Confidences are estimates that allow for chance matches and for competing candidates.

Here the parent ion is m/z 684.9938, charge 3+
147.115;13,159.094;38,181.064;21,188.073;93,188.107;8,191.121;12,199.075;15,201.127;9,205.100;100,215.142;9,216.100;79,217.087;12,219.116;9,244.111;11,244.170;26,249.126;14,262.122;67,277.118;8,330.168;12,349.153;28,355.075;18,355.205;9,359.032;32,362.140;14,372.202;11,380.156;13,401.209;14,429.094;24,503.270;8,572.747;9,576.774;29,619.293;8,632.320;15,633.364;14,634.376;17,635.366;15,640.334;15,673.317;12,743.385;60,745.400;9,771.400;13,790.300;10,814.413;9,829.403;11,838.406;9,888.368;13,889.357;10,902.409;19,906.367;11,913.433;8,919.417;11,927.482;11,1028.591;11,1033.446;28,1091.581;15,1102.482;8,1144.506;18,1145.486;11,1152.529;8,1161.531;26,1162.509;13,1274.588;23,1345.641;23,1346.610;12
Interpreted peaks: y1 +K at 147.115; y2 +P at 244.170; y4 +MQ at 503.270; y5 +H at 640.334; y7 +MM at 902.409; y8 +M at 1033.446; y9 +Q at 1161.531; y10 +I at 1274.588; y11 +A at 1345.641; y11²⁺ at 673.317; y15²⁺ at 919.417; b2 +SQ at 216.100; y3-NH3 at 355.205; y9-NH3 at 1144.506; y9-NH3²⁺ at 572.747; y14-NH3²⁺ at 829.403; b2-NH3 at 199.075; b3-NH3 at 362.140; a2 at 188.107; internal SEI at 330.168; internal SEIA at 401.209
Candidate: SQYSEIAIQMMMHMQPK 99%
PTMs: none
Elemental formula: C87H141N23O26S4
Theoretical neutral mass: 2051.9301 Da
Explained intensity: 31%
Peptide ends: one end was not made by the enzyme

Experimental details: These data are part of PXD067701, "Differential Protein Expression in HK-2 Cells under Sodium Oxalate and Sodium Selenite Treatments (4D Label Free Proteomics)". Sample origin: Homo sapiens. Recorded for this sample: strain: HK-2; material: cells. For digestion, trypsin was used. Instrument: Q Exactive; fragmentation: HCD.